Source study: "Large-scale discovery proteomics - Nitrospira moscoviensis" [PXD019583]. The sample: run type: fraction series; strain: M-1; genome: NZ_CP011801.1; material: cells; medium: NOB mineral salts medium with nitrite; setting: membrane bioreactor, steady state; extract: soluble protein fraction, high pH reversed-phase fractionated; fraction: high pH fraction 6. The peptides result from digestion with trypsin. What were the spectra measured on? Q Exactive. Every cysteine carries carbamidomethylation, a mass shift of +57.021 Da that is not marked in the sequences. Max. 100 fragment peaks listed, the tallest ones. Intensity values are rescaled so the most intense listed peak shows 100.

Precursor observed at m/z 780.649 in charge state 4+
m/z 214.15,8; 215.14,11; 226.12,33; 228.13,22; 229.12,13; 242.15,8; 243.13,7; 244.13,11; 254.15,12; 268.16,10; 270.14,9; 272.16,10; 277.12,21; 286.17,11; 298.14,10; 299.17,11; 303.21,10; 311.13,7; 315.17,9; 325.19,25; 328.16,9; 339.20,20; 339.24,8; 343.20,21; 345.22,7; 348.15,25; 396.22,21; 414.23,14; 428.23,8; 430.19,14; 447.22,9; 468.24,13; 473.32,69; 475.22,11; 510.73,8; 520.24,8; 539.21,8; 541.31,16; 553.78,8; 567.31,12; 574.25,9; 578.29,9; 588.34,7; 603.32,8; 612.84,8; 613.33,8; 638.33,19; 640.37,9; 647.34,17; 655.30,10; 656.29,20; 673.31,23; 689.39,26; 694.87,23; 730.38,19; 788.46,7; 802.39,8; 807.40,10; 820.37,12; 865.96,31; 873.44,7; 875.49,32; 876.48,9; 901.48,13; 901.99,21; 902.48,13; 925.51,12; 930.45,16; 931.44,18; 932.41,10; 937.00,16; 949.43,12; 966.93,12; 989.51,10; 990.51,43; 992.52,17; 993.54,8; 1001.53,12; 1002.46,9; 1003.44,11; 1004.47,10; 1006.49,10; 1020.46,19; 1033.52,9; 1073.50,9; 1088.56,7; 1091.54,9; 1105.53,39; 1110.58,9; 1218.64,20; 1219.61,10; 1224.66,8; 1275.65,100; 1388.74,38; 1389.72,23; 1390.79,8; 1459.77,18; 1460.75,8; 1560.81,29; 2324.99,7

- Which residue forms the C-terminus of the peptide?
  K, that is, lysine.

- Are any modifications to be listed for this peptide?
  No reportable modification.

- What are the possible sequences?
  * SNLDSGVFEAVQAAGITALGLDDSVTDGIRK - 0.99

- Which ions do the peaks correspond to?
  215.14,internal IT
226.12,internal SGV-H2O
228.13,internal NL
229.12,internal LD
242.15,internal AGI
244.13,internal SGV
254.15,internal GIT-H2O
268.16,internal ITA-H2O
272.16,internal GIT
277.12,internal FE
286.17,internal ITA
298.14,b3-NH3
299.17,internal AVQ
303.21,y2
315.17,b3
328.16,internal QAAG
343.20,internal AGIT
348.15,internal FEA
430.19,b4
447.22,internal VFEA
473.32,y4
574.25,b6
588.34,y5
638.33,y12++
655.30,b7-H2O
656.29,b7-NH3
673.31,b7
689.39,y6
694.87,y13++
730.38,y14++
788.46,y7
820.37,b8
865.96,y17++
875.49,y8
901.48,y18++
932.41,b9-NH3
937.00,y19++
949.43,b9
990.51,y9
992.52,y20-NH3++
1002.46,b10-H2O
1003.44,b10-NH3
1020.46,b10
1105.53,y10
1218.64,y11
1275.65,y12
1388.74,y13
1459.77,y14
1560.81,y15

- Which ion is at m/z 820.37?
  Ion: b8. m/z: 820.37. Corresponds to the first 8 residues (SNLDSGVF), charge 1+.